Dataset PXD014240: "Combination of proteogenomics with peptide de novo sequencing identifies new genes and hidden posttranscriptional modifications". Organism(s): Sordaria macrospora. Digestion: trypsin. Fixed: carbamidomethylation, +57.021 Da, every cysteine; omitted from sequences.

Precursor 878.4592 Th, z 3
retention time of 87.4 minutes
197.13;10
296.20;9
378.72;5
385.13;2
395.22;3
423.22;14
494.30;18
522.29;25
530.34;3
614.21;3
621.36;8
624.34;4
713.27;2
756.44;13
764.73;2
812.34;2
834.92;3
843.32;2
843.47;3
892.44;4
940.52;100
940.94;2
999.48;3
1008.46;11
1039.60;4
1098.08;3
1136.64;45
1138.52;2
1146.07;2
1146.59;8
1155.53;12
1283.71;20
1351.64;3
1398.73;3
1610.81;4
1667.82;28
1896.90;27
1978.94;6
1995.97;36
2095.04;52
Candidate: QTLPVVVNDGPDDFPVPSPELNKR, probability 99%
Molecular formula: C117H185N31O38; Calculated monoisotopic mass: 2632.3497 Da; Precursor mass error: +2.3 ppm; Cleavages seen: 13 of 23; Organism: Sordaria macrospora; Stretches of unproven order: Q1-L3, P4-V5, N8-D9, P11-D12, P15-V16, P19-E20, L21-R24
Peak labels:
197.13;10 int. PV
296.20;9 int. PVV
378.72;5 y6²⁺
385.13;2 int. DGPD
395.22;3 unassigned
423.22;14 b4-NH3
494.30;18 unassigned
522.29;25 b5-NH3
530.34;3 y4
614.21;3 unassigned
621.36;8 b6-NH3
624.34;4 int. PVVVND
713.27;2 unassigned
756.44;13 y6
764.73;2 unassigned
812.34;2 unassigned
834.92;3 unassigned
843.32;2 unassigned
843.47;3 y7
892.44;4 unassigned
940.52;100 y8
940.94;2 unassigned
999.48;3 unassigned
1008.46;11 unassigned
1039.60;4 unassigned
1098.08;3 unassigned
1136.64;45 y10
1138.52;2 unassigned
1146.07;2 y21²⁺
1146.59;8 unassigned
1155.53;12 unassigned
1283.71;20 y11
1351.64;3 unassigned
1398.73;3 y12
1610.81;4 y14
1667.82;28 y15
1896.90;27 y17
1978.94;6 y18-NH3
1995.97;36 y18
2095.04;52 y19